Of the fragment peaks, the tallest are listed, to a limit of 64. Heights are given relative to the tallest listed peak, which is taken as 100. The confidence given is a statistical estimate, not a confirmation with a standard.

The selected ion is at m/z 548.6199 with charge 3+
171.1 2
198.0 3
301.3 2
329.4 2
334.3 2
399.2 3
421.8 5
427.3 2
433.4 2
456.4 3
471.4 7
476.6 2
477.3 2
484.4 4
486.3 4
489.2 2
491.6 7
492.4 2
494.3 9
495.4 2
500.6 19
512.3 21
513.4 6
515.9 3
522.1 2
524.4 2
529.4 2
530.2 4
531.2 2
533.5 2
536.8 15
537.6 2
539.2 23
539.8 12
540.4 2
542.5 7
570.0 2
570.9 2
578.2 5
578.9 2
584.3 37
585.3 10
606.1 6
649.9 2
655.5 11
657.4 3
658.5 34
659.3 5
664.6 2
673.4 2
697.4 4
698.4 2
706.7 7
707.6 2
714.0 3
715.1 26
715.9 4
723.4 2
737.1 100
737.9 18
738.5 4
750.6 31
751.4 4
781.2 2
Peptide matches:
- GSALC(cam)ALEGKNPELGK [high]
Molecular formula: C69H118N20O24S | Monoisotopic mass: 1642.8349 Da | Mass error: +1.8 ppm | Matched intensity: 27% | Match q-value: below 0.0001 | Neutral mass: 1642.838 Da
Assignments: {"y12 2+": 658.5, "y14 2+": 750.6, "y13 2+": 715.1, "y14 3+": 500.6, "b13-H2O 2+ or b7-H2O": 655.5, "b10 2+": 494.3, "y9 2+": 486.3, "y6": 657.4, "b5": 489.2}

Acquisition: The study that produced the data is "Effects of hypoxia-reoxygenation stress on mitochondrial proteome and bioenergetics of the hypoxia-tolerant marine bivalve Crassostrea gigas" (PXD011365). Sampled organism(s): Magallana gigas. Sample details: material: gill mitochondria; extract: phosphoprotein-enriched mitochondrial proteins. Protease: trypsin. Fragments were measured at unit resolution, so match them within 0.5 m/z.